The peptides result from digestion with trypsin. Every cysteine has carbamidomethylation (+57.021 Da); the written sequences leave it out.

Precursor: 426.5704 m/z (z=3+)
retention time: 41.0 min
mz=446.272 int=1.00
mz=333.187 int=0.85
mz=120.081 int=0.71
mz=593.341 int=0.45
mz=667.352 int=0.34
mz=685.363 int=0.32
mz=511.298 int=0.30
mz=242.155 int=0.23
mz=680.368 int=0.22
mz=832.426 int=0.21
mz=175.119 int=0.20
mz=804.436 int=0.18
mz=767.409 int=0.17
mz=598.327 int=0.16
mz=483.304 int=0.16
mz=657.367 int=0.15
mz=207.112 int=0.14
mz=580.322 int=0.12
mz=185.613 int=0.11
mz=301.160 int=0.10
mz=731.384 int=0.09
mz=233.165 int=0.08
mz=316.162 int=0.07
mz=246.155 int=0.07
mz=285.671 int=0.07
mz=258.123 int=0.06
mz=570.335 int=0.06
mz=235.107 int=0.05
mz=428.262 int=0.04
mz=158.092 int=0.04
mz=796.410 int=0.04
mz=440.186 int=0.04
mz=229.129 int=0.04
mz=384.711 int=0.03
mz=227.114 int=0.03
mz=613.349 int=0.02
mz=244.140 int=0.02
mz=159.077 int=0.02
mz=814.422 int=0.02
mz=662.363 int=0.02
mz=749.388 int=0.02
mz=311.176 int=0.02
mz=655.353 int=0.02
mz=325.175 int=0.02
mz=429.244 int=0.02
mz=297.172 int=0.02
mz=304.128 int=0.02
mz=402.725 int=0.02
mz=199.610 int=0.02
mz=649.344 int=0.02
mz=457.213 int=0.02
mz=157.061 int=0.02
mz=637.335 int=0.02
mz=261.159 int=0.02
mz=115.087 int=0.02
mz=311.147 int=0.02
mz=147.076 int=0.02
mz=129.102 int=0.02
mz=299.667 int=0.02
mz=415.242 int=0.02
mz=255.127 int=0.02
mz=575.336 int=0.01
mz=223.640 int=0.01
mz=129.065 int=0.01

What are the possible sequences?
1. SRGPLSSFLSAR, high, 99%

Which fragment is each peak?
imm F = 120.081, y1-NH3 = 158.092, int SA = 159.077, y1 = 175.119, b4++ = 199.610, int SF-CO = 207.112, y4++ = 223.640, b2-NH3 = 227.114, y2-NH3 = 229.129, int FL-CO = 233.165, int SF = 235.107, b2 = 244.140, y2 = 246.155, int FL = 261.159, y5++ = 297.172, b6++ = 299.667, b3 = 301.160, y3-NH3 = 316.162, y3 = 333.187, y4-H2O = 428.262, y4-NH3 = 429.244, y4 = 446.272, a5 = 483.304, b5 = 511.298, a6 = 570.335, y5-H2O = 575.336, b6-H2O = 580.322, y5 = 593.341, b6 = 598.327, a7 = 657.367, y6-H2O = 662.363, b7-H2O = 667.352, y6 = 680.368, b7 = 685.363, y7-H2O = 749.388, y7 = 767.409, a8 = 804.436, b8-H2O = 814.422, b8 = 832.426

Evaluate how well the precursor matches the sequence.
The error is +0.5 ppm relative to the theoretical m/z of 426.5702.

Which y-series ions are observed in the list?
y1, y2, y3, y4, y5, y6 and y7.